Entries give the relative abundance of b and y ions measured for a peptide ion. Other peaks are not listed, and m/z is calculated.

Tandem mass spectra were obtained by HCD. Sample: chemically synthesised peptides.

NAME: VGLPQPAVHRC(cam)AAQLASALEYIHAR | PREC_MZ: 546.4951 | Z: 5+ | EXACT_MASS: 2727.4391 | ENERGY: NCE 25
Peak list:
1130.595  2 y10 | 1059.558  5 y9 | 1035.549  2 b20²⁺ | 972.526  3 y8
901.489  12 y7 | 820.429  17 y22³⁺ | 799.933  4 b15²⁺ | 788.405  24 y6
788.078  2 y21³⁺ | 745.392  100 y20³⁺ | 743.391  9 b14²⁺ | 713.041  3 y19³⁺
689.362  5 y18³⁺ | 686.373  3 y12²⁺ | 679.362  2 b13²⁺ | 663.382  3 b7
659.362  24 y5 | 656.339  3 y17³⁺ | 643.843  22 b12²⁺ | 622.343  8 y11²⁺
610.653  3 y16³⁺ | 609.993  2 b18³⁺ | 565.801  14 y10²⁺ | 557.303  2 b16³⁺
530.283  29 y9²⁺ | 505.276  2 y14³⁺ | 496.299  13 y4 | 495.930  3 b14³⁺
495.293  3 b5 | 486.767  7 y8²⁺ | 481.597  2 y13³⁺ | 453.243  1 b13³⁺
451.248  11 y7²⁺ | 450.259  1 b9²⁺ | 394.706  6 y6²⁺ | 383.215  17 y3
377.537  2 y10³⁺ | 330.185  9 y5²⁺ | 270.181  21 b3 | 248.653  4 y4²⁺
246.156  5 y2 | 192.111  2 y3²⁺ | 175.119  4 y1 | 157.097  16 b2

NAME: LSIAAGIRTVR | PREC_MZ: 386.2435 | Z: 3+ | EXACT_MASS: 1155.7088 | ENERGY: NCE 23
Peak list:
782.488  1 b8 | 522.320  100 y10²⁺ | 478.804  70 y9²⁺ | 422.262  32 y8²⁺
386.743  8 y7²⁺ | 385.245  1 b4 | 375.235  1 y3 | 351.224  1 y6²⁺
322.714  1 y5²⁺ | 314.207  1 b3 | 201.123  8 b2 | 175.119  1 y1

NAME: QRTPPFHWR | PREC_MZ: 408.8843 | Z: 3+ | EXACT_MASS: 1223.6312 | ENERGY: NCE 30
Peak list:
839.431  2 y6 | 742.378  35 y5 | 727.389  34 b6 | 645.326  47 y4
580.320  1 b5 | 548.794  2 y8²⁺ | 498.257  100 y3 | 483.267  3 b4
470.743  1 y7²⁺ | 432.727  3 b7²⁺ | 420.219  13 y6²⁺ | 386.215  60 b3
371.693  7 y5²⁺ | 361.198  69 y2 | 323.166  1 y4²⁺ | 290.664  7 b5²⁺
285.167  9 b2 | 249.632  39 y3²⁺ | 242.137  24 b4²⁺ | 193.611  8 b3²⁺
175.119  28 y1

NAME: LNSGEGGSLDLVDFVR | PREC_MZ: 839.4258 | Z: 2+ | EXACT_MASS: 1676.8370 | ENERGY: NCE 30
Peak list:
1450.717  34 y14 | 1363.685  33 y13 | 1177.621  100 y11 | 1120.600  34 y10
1063.578  35 y9 | 863.462  75 y7 | 748.435  37 y6 | 635.351  23 y5
536.283  47 y4 | 501.230  21 b5 | 315.166  21 b3 | 228.134  41 b2
175.119  76 y1

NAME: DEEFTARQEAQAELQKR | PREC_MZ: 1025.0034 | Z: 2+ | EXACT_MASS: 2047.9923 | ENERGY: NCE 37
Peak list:
1305.571  4 b11 | 1200.633  21 y10 | 1177.512  6 b10 | 1106.475  10 b9
1072.575  16 y9 | 967.490  43 y16²⁺ | 943.532  28 y8 | 937.948  4 b16²⁺
902.969  19 y15²⁺ | 872.495  9 y7 | 849.374  10 b7 | 838.447  23 y14²⁺
764.913  5 y13²⁺ | 744.436  13 y6 | 714.389  3 y12²⁺ | 678.871  4 y11²⁺
673.399  7 y5 | 653.289  3 b11²⁺ | 622.235  4 b5 | 544.357  37 y4
521.188  7 b4 | 431.272  10 y3 | 374.119  52 b3 | 303.214  12 y2
245.077  48 b2 | 175.119  100 y1